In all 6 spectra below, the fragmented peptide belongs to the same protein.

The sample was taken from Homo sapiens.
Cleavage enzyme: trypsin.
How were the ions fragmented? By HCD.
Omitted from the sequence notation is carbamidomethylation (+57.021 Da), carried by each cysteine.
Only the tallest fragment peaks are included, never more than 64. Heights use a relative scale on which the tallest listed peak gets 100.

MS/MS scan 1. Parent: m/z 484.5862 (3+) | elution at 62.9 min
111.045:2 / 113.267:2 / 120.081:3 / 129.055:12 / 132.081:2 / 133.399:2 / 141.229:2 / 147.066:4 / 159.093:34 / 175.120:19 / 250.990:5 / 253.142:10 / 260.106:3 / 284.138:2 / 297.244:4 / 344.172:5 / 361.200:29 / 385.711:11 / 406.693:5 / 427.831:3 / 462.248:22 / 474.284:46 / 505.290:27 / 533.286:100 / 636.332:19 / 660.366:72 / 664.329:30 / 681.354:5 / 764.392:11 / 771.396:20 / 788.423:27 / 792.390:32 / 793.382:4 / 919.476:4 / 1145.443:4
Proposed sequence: RYAAAMQWLWR
Assignment confidence: confident
Competing matches: none
Interpreted peaks: 175.12: y1, 361.20: y2, 474.28: y3, 660.37: y4, 788.42: y5, 919.48: y6, 462.25: b4, 533.29: b5, 664.33: b6, 792.39: b7, 344.17: y2-NH3, 771.40: y5-NH3, 505.29: a5, 636.33: a6, 764.39: a7, 260.11: int(MQ), 159.09: immonium W

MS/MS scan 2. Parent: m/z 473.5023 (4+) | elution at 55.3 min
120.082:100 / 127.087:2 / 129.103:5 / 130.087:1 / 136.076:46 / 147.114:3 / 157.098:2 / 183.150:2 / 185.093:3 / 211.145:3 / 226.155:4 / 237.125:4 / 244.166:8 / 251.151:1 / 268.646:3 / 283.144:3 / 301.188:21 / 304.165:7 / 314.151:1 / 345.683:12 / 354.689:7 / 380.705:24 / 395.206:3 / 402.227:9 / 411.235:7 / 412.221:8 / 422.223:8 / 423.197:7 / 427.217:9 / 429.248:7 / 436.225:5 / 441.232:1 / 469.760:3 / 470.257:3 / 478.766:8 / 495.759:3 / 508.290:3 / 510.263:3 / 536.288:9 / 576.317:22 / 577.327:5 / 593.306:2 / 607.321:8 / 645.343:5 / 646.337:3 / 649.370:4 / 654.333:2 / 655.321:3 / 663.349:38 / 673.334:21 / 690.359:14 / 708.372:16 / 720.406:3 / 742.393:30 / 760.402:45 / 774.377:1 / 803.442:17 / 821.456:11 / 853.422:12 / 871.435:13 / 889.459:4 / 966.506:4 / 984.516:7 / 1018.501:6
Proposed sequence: IPTSHLATYFPSFQGPK
Assignment confidence: confident
Competing matches: none
Interpreted peaks: 147.11: y1, 244.17: y2, 301.19: y3, 429.25: y4, 576.32: y5, 663.35: y6, 760.40: y7, 380.71: y7^2, 889.46: y16^2, 593.31: y16^3, 211.15: b2, 536.29: b5, 268.65: b5^2, 649.37: b6, 720.41: b7, 821.46: b8, 411.24: b8^2, 984.52: b9, 129.10: y1-H2O, 130.09: y1-NH3, 226.16: y2-H2O, 412.22: y4-NH3, 645.34: y6-H2O, 742.39: y7-H2O, 803.44: b8-H2O, 402.23: b8-H2O^2, 966.51: b9-H2O, 183.15: a2, 508.29: a5, 157.10: int(PS-CO), 185.09: int(PS), 251.15: int(HL), 423.20: int(PTSH), 607.32: int(PTSHLA), 120.08: immonium F, 136.08: immonium Y

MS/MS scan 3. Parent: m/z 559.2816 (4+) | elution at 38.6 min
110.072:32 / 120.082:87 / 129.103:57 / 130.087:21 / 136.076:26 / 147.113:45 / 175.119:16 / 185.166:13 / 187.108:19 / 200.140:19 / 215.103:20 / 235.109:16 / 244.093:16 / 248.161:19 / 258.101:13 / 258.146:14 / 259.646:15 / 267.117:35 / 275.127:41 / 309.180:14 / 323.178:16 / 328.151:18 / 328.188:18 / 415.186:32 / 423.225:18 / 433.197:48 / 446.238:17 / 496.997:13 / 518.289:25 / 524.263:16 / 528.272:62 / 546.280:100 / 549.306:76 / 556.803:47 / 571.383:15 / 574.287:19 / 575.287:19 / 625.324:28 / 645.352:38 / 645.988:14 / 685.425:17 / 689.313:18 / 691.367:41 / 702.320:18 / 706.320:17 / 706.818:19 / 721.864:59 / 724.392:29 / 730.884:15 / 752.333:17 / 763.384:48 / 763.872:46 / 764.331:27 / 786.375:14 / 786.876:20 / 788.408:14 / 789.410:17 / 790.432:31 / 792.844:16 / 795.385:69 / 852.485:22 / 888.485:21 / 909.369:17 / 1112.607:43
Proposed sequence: HHASLVM(+15.99)SQDPYKVTTFEK
Assignment confidence: confident
Competing matches: none
Interpreted peaks: 147.11: y1, 423.23: y3, 625.32: y5, 724.39: y6, 852.49: y7, 1112.61: y9, 556.80: y9^2, 721.86: y12^2, 795.39: y13^2, 275.13: b2, 433.20: b4, 546.28: b5, 645.35: b6, 323.18: b6^2, 129.10: y1-H2O, 130.09: y1-NH3, 258.15: y2-H2O, 763.38: y13-CH4SO^2, 786.38: y13-H2O^2, 786.88: y13-NH3^2, 328.15: b3-H2O, 415.19: b4-H2O, 528.27: b5-H2O, 518.29: a5, 244.09: int(QD), 110.07: immonium H, 120.08: immonium F, 136.08: immonium Y

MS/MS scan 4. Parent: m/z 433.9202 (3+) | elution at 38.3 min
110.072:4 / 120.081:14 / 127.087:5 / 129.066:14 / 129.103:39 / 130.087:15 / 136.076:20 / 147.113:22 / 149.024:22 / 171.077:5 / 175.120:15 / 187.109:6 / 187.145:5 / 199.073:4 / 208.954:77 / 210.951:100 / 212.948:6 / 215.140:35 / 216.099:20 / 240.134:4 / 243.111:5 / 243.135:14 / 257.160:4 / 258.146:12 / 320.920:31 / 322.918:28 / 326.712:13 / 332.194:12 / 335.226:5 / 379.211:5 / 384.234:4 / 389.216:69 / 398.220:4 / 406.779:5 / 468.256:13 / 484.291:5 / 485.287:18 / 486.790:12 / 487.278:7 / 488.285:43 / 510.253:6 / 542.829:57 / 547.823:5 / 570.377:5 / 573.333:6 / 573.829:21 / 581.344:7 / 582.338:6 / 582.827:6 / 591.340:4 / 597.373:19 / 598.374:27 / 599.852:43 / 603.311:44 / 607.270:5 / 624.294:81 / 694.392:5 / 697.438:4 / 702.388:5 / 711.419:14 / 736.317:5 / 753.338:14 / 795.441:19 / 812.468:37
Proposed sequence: TNLRIVDVGGQK
Assignment confidence: confident
Competing matches: none
Interpreted peaks: 147.11: y1, 332.19: y3, 389.22: y4, 488.29: y5, 603.31: y6, 702.39: y7, 542.83: y10^2, 599.85: y11^2, 216.10: b2, 485.29: b4, 598.37: b5, 697.44: b6, 812.47: b7, 129.10: y1-H2O, 130.09: y1-NH3, 257.16: y2-H2O, 258.15: y2-NH3, 591.34: y11-NH3^2, 199.07: b2-NH3, 468.26: b4-NH3, 581.34: b5-NH3, 795.44: b7-NH3, 398.22: b7-NH3^2, 570.38: a5, 243.11: int(GGQ), 384.23: int(NLR), 484.29: int(RIVD)

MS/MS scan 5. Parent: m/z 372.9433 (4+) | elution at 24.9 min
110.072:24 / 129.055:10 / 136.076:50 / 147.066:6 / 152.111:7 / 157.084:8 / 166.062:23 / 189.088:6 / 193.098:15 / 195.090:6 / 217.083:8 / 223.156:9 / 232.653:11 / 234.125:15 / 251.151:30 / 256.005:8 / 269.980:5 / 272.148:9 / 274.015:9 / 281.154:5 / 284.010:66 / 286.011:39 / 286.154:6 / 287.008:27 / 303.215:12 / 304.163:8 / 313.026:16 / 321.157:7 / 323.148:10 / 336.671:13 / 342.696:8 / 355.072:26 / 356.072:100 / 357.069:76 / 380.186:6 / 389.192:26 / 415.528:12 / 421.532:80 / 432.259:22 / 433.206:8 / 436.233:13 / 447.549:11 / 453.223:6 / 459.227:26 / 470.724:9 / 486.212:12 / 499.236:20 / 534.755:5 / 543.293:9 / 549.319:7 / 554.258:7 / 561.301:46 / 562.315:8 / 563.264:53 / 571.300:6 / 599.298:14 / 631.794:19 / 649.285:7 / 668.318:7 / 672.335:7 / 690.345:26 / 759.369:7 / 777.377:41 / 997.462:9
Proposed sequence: IIHGAGYSEEERK
Assignment confidence: confident
Competing matches: none
Interpreted peaks: 303.22: y2, 152.11: y2^2, 432.26: y3, 561.30: y4, 281.15: y4^2, 690.35: y5, 777.38: y6, 389.19: y6^2, 470.72: y7^2, 997.46: y8, 499.24: y8^2, 534.76: y9^2, 563.26: y10^2, 631.79: y11^2, 421.53: y11^3, 459.23: y12^3, 549.32: b6, 543.29: y4-H2O, 272.15: y4-H2O^2, 672.34: y5-H2O, 336.67: y5-H2O^2, 759.37: y6-H2O, 380.19: y6-H2O^2, 554.26: y10-H2O^2, 189.09: int(SE-CO), 195.09: int(HG), 217.08: int(SE), 223.16: int(IH-CO), 251.15: int(IH), 286.15: int(ER), 323.15: int(HGAG), 110.07: immonium H, 136.08: immonium Y

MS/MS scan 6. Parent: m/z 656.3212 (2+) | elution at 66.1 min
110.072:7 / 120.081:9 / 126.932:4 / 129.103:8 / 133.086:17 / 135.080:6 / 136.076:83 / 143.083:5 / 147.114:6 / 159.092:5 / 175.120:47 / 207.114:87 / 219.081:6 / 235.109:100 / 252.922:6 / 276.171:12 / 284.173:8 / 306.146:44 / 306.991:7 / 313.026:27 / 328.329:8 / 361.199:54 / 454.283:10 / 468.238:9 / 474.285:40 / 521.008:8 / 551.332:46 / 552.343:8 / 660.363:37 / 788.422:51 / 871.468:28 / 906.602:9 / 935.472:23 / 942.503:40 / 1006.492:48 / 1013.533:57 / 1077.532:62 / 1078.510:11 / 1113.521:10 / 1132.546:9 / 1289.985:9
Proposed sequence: YAAAM(+15.99)QWLWR
Assignment confidence: confident
Competing matches: none
Interpreted peaks: 175.12: y1, 361.20: y2, 474.29: y3, 660.36: y4, 788.42: y5, 468.24: y6^2, 1006.49: y7, 1077.53: y8, 235.11: b2, 306.15: b3, 942.50: y7-CH4SO, 1013.53: y8-CH4SO, 207.11: a2, 143.08: int(AA), 219.08: int(AM(+15.99)), 136.08: immonium Y, 159.09: immonium W

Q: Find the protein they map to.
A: Guanine nucleotide-binding protein subunit alpha-15 (GNA15, P30679).

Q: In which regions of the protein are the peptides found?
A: IIHGAGYSEEERK (64-76), HHASLVMSQDPYKVTTFEK (111-129), RYAAAMQWLWR (130-140), YAAAMQWLWR (131-140), TNLRIVDVGGQK (202-213), IPTSHLATYFPSFQGPK (286-302).

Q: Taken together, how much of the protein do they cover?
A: 72 of 374 residues (19%).